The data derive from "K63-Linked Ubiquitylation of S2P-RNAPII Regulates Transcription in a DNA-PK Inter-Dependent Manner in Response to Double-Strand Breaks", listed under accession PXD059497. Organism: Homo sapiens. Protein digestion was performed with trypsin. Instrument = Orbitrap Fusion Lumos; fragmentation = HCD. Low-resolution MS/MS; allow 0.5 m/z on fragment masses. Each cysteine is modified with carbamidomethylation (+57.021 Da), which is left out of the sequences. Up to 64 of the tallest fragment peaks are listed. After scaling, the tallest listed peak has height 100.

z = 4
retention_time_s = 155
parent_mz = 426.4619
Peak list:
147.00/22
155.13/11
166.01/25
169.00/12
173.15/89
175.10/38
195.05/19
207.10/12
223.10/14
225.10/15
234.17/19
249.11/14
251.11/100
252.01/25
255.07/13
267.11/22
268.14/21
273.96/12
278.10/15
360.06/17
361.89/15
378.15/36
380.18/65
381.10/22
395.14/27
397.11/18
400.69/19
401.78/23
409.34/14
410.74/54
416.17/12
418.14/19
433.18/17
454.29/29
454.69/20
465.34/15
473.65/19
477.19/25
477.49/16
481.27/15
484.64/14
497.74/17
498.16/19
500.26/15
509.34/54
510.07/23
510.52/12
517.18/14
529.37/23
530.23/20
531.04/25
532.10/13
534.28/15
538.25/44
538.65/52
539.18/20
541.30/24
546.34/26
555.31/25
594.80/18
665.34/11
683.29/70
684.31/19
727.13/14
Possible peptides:
1. LHEELSSSHHNREK (99%)
Modifications: none | Theoretical neutral mass: 1701.8183 Da | Share of listed intensity explained: 33% | Bond coverage: 10 of 13 | Source protein: Corepressor interacting with RBPJ 1 (CIR1, Q86X95) | Organism: Homo sapiens
Fragment ions:
147.00: y1
546.34: y4
683.29: y5
410.74: y6^2+
454.29: y7^2+
497.74: y8^2+
541.30: y9^2+
727.13: y12^2+
251.11: b2
380.18: b3
509.34: b4
223.10: a2
381.10: b3 M+1
684.31: y5 M+1